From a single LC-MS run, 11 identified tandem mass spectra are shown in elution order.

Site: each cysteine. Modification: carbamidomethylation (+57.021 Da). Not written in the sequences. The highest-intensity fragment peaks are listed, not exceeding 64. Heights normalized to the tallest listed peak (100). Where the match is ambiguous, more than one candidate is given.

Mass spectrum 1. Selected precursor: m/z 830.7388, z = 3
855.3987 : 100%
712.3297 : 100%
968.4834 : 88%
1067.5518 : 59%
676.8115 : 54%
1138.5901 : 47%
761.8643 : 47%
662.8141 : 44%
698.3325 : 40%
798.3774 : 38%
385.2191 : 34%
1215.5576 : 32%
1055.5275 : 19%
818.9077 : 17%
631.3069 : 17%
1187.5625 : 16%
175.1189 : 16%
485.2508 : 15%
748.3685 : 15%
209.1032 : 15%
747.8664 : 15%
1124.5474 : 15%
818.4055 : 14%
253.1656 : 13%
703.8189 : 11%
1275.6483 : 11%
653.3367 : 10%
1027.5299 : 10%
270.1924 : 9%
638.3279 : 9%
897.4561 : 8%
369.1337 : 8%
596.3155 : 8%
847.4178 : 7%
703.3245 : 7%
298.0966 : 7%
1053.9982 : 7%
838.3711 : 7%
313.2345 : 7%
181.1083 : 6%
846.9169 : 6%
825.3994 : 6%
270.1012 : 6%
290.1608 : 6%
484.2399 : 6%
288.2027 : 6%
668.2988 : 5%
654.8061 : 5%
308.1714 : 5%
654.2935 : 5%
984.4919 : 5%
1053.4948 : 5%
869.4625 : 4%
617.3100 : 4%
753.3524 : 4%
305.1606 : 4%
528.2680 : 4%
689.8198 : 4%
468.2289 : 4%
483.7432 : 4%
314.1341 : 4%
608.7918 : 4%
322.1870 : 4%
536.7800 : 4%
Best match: LRDPNGPFSACHAVLGPSEYFR
Probability correct: 99%
Ions assigned: 175.1189 y1, 322.1870 y2, 485.2508 y3, 798.3774 y6, 855.3987 y7, 968.4834 y8, 1067.5518 y9, 1138.5901 y10, 1275.6483 y11, 638.3279 y11^2+, 1053.4948 y19^2+, 270.1924 b2, 385.2191 b3, 596.3155 b5, 653.3367 b6, 897.4561 b8, 984.4919 b9, 1055.5275 b10, 528.2680 b10^2+, 1215.5576 b11, 676.8115 b12^2+, 712.3297 b13^2+, 761.8643 b14^2+, 818.4055 b15^2+, 846.9169 b16^2+, 305.1606 y2-17, 468.2289 y3-17, 838.3711 y7-17, 253.1656 b2-17, 483.7432 b9-18^2+, 484.2399 b9-17^2+, 668.2988 b12-17^2+, 703.3245 b13-18^2+, 703.8189 b13-17^2+, 753.3524 b14-17^2+, 869.4625 a8, 1027.5299 a10, 1187.5625 a11, 181.1083 internal HA-28, 209.1032 internal HA, 270.1012 internal CH-28, 298.0966 internal CH, 308.1714 internal HAV, 314.1341 internal PSE, 369.1337 internal ACH, 818.9077 b15^2+ isotope, 847.4178 b16^2+ isotope, 1053.9982 y19^2+ isotope

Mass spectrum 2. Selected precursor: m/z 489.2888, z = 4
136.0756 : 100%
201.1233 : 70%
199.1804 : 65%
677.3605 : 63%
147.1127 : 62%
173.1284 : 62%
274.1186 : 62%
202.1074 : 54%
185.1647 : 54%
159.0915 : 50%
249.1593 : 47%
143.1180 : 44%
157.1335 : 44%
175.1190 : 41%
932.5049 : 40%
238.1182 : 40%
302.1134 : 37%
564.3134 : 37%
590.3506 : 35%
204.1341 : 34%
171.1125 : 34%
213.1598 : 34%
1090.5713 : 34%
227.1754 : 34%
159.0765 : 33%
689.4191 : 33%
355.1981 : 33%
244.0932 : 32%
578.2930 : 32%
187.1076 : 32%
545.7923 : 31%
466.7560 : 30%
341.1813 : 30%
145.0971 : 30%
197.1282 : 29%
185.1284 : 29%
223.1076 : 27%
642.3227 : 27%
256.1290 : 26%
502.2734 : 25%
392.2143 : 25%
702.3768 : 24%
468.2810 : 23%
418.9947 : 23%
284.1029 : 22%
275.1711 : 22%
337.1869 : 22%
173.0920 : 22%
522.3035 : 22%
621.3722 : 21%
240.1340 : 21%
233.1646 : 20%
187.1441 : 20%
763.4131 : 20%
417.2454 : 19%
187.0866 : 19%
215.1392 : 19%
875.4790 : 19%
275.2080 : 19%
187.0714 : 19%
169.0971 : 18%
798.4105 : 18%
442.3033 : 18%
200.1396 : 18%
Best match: IIAPGTVIVSAGGEVSDIKK
Probability correct: 90%
Ions assigned: 147.1127 y1, 275.2080 y2, 590.3506 y5, 689.4191 y6, 875.4790 y8, 932.5049 y9, 466.7560 y9^2+, 502.2734 y10^2+, 1090.5713 y11, 545.7923 y11^2+, 227.1754 b2, 199.1804 a2

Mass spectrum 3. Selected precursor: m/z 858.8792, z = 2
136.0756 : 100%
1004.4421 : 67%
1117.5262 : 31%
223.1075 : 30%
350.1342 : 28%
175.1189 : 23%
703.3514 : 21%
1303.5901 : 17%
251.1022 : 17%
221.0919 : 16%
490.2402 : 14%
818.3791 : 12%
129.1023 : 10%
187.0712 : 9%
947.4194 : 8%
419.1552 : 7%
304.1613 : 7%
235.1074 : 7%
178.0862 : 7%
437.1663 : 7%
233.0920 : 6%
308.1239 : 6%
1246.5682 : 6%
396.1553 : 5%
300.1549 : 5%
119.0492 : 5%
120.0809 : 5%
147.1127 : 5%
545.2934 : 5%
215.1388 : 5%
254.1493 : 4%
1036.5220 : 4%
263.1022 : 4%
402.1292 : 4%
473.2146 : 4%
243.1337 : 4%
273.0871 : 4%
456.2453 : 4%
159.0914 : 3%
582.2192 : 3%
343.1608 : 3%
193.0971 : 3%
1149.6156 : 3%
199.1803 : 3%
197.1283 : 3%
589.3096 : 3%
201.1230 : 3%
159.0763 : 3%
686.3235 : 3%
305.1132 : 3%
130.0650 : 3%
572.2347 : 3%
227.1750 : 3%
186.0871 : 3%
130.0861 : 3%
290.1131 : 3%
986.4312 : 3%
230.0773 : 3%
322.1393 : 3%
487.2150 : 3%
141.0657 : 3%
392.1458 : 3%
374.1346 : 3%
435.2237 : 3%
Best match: YSYGEIGEDNVWER
Probability correct: 99%
Ions assigned: 175.1189 y1, 304.1613 y2, 490.2402 y3, 589.3096 y4, 703.3514 y5, 818.3791 y6, 947.4194 y7, 1004.4421 y8, 1117.5262 y9, 1246.5682 y10, 1303.5901 y11, 251.1022 b2, 473.2146 y3-17, 686.3235 y5-17, 986.4312 y8-18, 233.0920 b2-18, 396.1553 b3-18, 582.2192 b5-18, 223.1075 a2, 159.0763 internal GE-28, 187.0712 internal GE, 193.0971 internal YG-28, 215.1388 internal EI-28, 221.0919 internal YG, 230.0773 internal DN, 243.1337 internal EI, 290.1131 internal SYG-18, 300.1549 internal GEI, 308.1239 internal SYG, 350.1342 internal YGE, 437.1663 internal SYGE, 136.0756 imm. Y, 159.0914 imm. W

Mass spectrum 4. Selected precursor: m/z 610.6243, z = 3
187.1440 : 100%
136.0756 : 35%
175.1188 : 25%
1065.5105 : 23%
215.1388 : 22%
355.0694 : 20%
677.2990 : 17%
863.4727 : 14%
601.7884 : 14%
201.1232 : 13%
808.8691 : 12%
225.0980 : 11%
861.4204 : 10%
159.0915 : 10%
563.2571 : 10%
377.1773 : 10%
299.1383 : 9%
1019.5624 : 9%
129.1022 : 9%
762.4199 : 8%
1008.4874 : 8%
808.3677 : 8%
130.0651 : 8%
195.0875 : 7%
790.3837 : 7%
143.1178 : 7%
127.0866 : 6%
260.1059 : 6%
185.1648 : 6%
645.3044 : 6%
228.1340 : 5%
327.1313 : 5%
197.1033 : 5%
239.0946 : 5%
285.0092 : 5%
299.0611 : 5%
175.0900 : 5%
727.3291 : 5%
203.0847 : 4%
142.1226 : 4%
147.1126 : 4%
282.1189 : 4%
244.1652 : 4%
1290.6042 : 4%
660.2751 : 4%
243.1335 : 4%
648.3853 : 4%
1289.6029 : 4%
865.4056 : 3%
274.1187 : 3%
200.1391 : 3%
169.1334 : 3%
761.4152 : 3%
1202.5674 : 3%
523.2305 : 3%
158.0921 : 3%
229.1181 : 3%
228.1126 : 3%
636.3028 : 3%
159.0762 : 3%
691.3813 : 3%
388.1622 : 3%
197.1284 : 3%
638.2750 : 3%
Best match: TLYYSHGFAINWSDR
Probability correct: 99%
Ions assigned: 175.1188 y1, 377.1773 y3, 563.2571 y4, 677.2990 y5, 790.3837 y6, 861.4204 y7, 1008.4874 y8, 1065.5105 y9, 1202.5674 y10, 601.7884 y10^2+, 1289.6029 y11, 645.3044 y11^2+, 808.3677 y13^2+, 215.1388 b2, 158.0921 y1-17, 660.2751 y5-17, 636.3028 y11-18^2+, 197.1284 b2-18, 187.1440 a2, 195.0875 internal HG, 197.1033 internal SH-28, 200.1391 internal IN-28, 225.0980 internal SH, 228.1340 internal IN, 274.1187 internal WS, 282.1189 internal SHG, 299.1383 internal YY-28, 327.1313 internal YY, 388.1622 internal YSH, 136.0756 imm. Y, 159.0915 imm. W, 808.8691 y13^2+ isotope, 1290.6042 y11 isotope

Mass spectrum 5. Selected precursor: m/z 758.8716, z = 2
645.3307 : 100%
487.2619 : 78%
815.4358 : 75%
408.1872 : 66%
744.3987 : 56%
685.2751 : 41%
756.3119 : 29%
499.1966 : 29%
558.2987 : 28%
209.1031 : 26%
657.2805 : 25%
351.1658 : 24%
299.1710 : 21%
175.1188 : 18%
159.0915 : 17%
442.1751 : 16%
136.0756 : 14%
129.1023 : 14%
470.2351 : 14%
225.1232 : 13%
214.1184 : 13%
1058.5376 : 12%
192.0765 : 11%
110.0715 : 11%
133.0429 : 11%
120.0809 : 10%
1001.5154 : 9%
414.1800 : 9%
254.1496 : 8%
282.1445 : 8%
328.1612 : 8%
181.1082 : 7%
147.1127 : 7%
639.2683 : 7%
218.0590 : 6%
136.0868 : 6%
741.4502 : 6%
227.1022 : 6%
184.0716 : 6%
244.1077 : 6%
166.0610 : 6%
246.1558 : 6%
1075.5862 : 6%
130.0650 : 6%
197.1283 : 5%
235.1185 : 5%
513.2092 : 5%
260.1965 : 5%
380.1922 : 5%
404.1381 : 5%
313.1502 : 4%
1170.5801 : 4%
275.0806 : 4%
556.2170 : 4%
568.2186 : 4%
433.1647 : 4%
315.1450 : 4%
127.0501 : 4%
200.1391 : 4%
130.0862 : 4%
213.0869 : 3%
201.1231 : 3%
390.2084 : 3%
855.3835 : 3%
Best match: QLGCGWAVSAPGSAR
Probability correct: 99%
Ions assigned: 175.1188 y1, 246.1558 y2, 390.2084 y4, 487.2619 y5, 558.2987 y6, 645.3307 y7, 744.3987 y8, 815.4358 y9, 1001.5154 y10, 1058.5376 y11, 299.1710 b3, 470.2351 y5-17, 225.1232 b2-17, 282.1445 b3-17, 442.1751 b4-17, 499.1966 b5-17, 685.2751 b6-17, 756.3119 b7-17, 855.3835 b8-17, 218.0590 internal GC, 244.1077 internal GW, 275.0806 internal GCG, 313.1502 internal SAPG, 315.1450 internal GWA, 404.1381 internal CGW, 133.0429 imm. C(cam), 159.0915 imm. W

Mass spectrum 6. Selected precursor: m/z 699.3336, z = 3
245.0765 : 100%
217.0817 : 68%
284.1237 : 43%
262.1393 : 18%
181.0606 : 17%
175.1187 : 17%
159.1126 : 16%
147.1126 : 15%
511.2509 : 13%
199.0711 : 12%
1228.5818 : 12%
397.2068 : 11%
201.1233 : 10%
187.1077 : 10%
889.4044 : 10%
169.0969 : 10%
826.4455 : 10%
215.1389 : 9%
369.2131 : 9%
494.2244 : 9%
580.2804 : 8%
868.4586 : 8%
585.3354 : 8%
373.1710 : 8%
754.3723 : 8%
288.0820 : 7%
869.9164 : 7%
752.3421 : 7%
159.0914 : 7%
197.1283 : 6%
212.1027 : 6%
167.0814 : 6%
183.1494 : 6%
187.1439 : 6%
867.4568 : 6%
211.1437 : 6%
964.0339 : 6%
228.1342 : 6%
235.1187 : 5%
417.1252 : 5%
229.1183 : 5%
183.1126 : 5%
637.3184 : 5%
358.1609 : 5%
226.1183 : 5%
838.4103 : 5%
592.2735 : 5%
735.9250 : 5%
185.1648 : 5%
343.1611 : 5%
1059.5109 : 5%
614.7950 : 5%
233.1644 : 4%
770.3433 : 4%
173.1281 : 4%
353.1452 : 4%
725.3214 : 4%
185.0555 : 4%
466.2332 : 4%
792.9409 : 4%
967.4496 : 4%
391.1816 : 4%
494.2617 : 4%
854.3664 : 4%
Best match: DELPADLNPLEHDFVEDK
Probability correct: 99%
Ions assigned: 147.1126 y1, 262.1393 y2, 391.1816 y3, 637.3184 y5, 752.3421 y6, 889.4044 y7, 1228.5818 y10, 614.7950 y10^2+, 869.9164 y15^2+, 580.2804 y15^3+, 245.0765 b2, 358.1609 b3, 373.1710 y3-18, 217.0817 a2, 169.0969 internal PA, 183.1494 internal LP-28, 201.1233 internal DL-28, 211.1437 internal LP, 212.1027 internal NP, 228.1342 internal LN, 229.1183 internal DL, 284.1237 internal PAD, 343.1611 internal DLN, 397.2068 internal LPAD, 511.2509 internal PADLN, 592.2735 internal PLEHD

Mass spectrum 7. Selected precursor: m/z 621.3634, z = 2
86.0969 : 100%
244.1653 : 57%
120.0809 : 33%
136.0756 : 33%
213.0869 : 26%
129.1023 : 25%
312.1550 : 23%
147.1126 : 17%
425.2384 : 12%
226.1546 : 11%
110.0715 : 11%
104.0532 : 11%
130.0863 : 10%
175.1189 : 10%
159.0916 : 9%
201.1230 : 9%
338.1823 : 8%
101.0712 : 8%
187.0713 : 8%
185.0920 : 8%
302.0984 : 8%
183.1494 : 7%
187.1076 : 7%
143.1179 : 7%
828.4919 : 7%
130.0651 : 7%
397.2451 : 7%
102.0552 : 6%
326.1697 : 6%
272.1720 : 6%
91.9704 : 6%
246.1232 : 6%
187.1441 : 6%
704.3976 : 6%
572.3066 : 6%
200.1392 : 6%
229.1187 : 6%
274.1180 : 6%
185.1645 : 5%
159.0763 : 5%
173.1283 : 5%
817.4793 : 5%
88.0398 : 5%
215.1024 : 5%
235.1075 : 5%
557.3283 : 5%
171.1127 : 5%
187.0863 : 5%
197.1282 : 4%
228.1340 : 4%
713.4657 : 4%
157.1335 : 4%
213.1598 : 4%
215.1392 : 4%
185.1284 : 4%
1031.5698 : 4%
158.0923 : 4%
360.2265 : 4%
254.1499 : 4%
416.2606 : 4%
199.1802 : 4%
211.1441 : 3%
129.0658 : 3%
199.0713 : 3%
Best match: IPDVLFVVDPK
Probability correct: 99%
Ions assigned: 147.1126 y1, 244.1653 y2, 557.3283 y5, 704.3976 y6, 817.4793 y7, 1031.5698 y9, 211.1441 b2, 326.1697 b3, 425.2384 b4, 129.1023 y1-18, 130.0863 y1-17, 226.1546 y2-18, 183.1494 a2, 397.2451 a4, 185.0920 internal PD-28, 185.1645 internal VL-28, 187.1076 internal DV-28, 213.0869 internal PD, 213.1598 internal VL, 215.1024 internal DV, 312.1550 internal PDV, 360.2265 internal VLF, 572.3066 internal PDVLF, 86.0969 imm. L/I, 88.0398 imm. D, 120.0809 imm. F

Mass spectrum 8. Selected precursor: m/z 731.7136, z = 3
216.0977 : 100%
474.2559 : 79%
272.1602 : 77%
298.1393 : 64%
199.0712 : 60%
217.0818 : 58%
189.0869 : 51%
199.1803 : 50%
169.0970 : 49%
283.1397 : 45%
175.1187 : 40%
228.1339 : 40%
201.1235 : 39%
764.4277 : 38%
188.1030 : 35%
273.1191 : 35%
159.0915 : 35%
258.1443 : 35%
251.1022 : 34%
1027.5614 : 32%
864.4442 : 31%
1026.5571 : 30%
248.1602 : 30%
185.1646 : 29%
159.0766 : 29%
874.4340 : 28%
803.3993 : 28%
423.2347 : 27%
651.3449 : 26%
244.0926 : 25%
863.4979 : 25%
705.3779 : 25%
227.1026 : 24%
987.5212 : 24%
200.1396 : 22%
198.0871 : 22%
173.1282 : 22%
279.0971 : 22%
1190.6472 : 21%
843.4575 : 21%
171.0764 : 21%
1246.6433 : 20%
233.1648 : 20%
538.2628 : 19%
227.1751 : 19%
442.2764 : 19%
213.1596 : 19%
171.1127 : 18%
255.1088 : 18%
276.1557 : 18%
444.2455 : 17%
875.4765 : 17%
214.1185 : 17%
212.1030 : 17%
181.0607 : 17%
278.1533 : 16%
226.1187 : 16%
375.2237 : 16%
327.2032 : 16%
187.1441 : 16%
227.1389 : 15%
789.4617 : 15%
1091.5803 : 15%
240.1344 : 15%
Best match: DTVQDIQGVIHLAPEMAVEK
Probability correct: 90%
Ions assigned: 276.1557 y2, 375.2237 y3, 803.3993 y7, 874.4340 y8, 987.5212 y9, 217.0818 b2, 258.1443 y2-18, 199.0712 b2-18, 298.1393 b3-18, 651.3449 b12-18^2+, 189.0869 a2

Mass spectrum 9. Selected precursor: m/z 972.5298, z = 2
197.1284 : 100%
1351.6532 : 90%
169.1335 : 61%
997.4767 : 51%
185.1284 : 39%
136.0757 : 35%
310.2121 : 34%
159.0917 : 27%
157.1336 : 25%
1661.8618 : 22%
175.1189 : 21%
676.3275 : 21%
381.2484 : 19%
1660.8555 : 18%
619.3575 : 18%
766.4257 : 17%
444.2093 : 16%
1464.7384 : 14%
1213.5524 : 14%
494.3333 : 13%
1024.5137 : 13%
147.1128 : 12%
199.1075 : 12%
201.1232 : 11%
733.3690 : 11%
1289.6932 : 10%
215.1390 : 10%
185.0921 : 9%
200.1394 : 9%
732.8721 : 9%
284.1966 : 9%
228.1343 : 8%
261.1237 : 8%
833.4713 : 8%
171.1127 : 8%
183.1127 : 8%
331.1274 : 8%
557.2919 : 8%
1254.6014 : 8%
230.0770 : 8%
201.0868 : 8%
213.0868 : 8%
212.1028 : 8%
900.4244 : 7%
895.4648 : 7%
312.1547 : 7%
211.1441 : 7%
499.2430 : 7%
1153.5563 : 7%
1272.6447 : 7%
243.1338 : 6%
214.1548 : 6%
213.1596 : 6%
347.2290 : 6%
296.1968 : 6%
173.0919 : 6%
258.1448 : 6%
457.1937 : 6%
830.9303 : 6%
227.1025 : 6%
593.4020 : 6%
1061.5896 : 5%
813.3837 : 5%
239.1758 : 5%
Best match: ALLPVLPSEEEFPYAIR
Probability correct: 99%
Ions assigned: 175.1189 y1, 619.3575 y5, 766.4257 y6, 895.4648 y7, 1024.5137 y8, 1153.5563 y9, 185.1284 b2, 494.3333 b5, 157.1336 a2, 136.0757 imm. Y

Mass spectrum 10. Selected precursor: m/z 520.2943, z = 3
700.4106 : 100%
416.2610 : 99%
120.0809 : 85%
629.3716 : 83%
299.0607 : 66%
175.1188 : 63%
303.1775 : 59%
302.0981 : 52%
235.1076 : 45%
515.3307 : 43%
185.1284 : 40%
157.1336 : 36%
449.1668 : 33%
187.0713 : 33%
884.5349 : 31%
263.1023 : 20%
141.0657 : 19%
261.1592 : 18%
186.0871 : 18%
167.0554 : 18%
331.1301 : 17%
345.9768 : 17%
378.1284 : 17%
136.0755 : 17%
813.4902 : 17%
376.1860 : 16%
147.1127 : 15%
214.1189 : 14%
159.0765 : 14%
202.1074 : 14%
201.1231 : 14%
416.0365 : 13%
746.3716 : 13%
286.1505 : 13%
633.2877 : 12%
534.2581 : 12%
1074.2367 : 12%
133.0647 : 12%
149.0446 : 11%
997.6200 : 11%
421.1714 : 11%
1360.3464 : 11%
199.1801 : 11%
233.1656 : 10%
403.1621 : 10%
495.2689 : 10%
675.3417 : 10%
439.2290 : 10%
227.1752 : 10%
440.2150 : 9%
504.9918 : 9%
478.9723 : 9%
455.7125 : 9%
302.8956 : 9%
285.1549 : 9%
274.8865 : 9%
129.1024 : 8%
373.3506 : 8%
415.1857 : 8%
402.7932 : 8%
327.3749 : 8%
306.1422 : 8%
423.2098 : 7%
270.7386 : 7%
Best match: ADDFIIAIANVIQR
Probability correct: 99%
Ions assigned: 175.1188 y1, 303.1775 y2, 416.2610 y3, 515.3307 y4, 629.3716 y5, 700.4106 y6, 813.4902 y7, 884.5349 y8, 997.6200 y9, 187.0713 b2, 302.0981 b3, 449.1668 b4, 746.3716 b7, 286.1505 y2-17, 159.0765 a2, 421.1714 a4, 157.1336 internal IA-28, 185.1284 internal IA, 186.0871 internal AN, 199.1801 internal II-28, 214.1189 internal NV, 227.1752 internal II, 233.1656 internal FI-28, 235.1076 internal DF-28, 261.1592 internal FI, 263.1023 internal DF, 285.1549 internal ANV, 376.1860 internal DFI, 378.1284 internal DDF, 120.0809 imm. F

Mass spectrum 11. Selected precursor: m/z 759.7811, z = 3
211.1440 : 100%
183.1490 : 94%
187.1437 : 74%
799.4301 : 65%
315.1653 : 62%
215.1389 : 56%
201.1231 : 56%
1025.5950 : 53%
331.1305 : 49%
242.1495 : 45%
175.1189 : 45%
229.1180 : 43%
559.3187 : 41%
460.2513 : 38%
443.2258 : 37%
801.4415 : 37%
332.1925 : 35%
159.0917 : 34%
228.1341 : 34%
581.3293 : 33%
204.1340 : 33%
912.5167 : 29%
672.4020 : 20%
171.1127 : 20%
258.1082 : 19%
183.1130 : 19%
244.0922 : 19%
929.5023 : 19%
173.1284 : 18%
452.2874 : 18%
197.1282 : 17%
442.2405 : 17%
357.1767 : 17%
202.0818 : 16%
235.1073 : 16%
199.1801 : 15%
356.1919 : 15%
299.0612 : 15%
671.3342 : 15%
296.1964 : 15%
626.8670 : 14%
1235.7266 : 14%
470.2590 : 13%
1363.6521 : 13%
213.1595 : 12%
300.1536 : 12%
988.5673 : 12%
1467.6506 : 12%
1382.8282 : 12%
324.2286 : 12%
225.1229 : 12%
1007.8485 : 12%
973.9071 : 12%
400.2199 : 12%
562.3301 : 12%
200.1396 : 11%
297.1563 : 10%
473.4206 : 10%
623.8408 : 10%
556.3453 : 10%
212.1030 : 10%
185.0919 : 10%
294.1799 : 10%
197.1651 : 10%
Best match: KISNIQDILPLLQEIVQQGK
Probability correct: 99%
Ions assigned: 204.1340 y2, 332.1925 y3, 460.2513 y4, 559.3187 y5, 672.4020 y6, 801.4415 y7, 929.5023 y8, 626.8670 y11^2+, 556.3453 b5, 799.4301 b7, 400.2199 b7^2+, 912.5167 b8, 1025.5950 b9, 1235.7266 b11, 315.1653 y3-17, 442.2405 y4-18, 443.2258 y4-17, 324.2286 internal ILP, 356.1919 internal NIQ, 357.1767 internal IQD, 452.2874 internal PLLQ, 470.2590 internal IQDI, 581.3293 internal PLLQE

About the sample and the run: The proteins underwent trypsin digestion. These are HCD spectra acquired on Q Exactive.